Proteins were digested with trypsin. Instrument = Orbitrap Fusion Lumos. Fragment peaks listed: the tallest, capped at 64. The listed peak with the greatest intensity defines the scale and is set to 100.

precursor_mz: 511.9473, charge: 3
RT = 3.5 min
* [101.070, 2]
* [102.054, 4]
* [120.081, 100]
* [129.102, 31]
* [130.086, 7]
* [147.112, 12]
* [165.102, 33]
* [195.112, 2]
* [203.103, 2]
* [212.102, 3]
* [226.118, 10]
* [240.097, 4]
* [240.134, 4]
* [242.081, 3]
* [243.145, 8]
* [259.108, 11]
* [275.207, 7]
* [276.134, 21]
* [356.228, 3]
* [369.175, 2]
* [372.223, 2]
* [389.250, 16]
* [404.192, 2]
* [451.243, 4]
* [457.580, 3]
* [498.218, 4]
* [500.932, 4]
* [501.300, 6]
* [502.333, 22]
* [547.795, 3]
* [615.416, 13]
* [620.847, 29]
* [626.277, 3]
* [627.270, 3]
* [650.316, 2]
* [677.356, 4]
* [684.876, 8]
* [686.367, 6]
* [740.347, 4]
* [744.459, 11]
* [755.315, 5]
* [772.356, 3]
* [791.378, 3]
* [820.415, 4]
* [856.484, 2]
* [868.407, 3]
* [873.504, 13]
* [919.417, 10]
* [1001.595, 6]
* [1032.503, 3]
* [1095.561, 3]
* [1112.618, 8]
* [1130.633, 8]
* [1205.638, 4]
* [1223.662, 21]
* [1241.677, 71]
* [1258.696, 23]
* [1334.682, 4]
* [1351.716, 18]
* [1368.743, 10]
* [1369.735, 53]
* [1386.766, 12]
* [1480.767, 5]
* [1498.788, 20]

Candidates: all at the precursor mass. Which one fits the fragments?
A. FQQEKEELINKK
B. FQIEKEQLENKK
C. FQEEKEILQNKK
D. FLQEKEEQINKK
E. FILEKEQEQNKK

The answer is A.

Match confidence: confident, 99%
Annotated peaks:
Imm-Q 101.070
Imm-E 102.054
Imm-F 120.081
y(1)-18 129.102
y(1)-17 130.086
y(1) 147.112
int. NK 243.145
b(2)-17 259.108
y(2) 275.207
b(2) 276.134
int. INK 356.228
y(3)-17 372.223
y(3) 389.250
b(3) 404.192
y(8)^2+ 501.300
y(4) 502.333
y(5) 615.416
y(10)-18^2+ 620.847
y(11)-18^2+ 684.876
y(6) 744.459
b(6)-18 772.356
y(7)-17 856.484
y(7) 873.504
b(7) 919.417
y(8) 1001.595
b(8) 1032.503
y(9)-18 1112.618
y(9) 1130.633
y(10)-17 1241.677
y(10) 1258.696
y(11)-18 1368.743
y(11) 1386.766